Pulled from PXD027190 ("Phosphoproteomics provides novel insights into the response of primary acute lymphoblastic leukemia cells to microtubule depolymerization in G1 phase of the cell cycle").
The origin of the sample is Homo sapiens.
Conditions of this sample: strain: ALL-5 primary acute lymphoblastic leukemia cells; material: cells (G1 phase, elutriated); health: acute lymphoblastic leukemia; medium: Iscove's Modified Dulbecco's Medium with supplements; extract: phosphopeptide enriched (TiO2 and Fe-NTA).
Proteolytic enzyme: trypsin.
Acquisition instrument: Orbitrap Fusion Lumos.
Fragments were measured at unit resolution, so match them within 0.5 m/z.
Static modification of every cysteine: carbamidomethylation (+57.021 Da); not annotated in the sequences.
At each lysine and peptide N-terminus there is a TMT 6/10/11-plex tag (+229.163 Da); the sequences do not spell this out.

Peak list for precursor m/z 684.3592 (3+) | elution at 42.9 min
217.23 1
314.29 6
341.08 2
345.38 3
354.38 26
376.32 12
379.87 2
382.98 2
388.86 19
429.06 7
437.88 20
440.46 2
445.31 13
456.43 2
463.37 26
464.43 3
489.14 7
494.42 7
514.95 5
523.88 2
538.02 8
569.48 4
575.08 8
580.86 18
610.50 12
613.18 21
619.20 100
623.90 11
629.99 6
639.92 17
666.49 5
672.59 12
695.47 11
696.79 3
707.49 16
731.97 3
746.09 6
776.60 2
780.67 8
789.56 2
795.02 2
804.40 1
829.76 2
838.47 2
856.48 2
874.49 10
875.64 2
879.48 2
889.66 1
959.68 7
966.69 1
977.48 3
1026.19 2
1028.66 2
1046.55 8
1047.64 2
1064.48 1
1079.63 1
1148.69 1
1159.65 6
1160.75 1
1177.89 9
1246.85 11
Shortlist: {"LLLGS[Phospho]PSSLS[Phospho]PFSK": "98%"}
Calculated mass: 2050.0559 Da
Mass error: -0.0 ppm
Share of listed intensity explained: 50%
Peak assignments: 376.32 (y1), 463.37 (y2), 610.50 (y3), 707.49 (y4), 354.38 (y4^2), 874.49 (y5), 437.88 (y5^2), 494.42 (y6^2), 538.02 (y7^2), 629.99 (y9^2), 456.43 (b2), 569.48 (b3), 977.48 (b7), 795.02 (b12^2), 776.60 (y5-H3PO4), 388.86 (y5-H3PO4^2), 889.66 (y6-H3PO4), 1160.75 (y9-H3PO4), 695.47 (b5-H3PO4), 440.46 (b7-H3PO4^2), 966.69 (b8-H3PO4), 1046.55 (b8-H2O), 523.88 (b8-H2O^2), 1079.63 (b9-H3PO4), 1159.65 (b9-H2O), 623.90 (b10-H3PO4^2), 672.59 (b11-H3PO4^2), 746.09 (b12-H3PO4^2), 445.31 (y2-H2O or y6-H3PO4^2), 464.43 (y2+i), 875.64 (y5+i), 1047.64 (b8-H2O+i)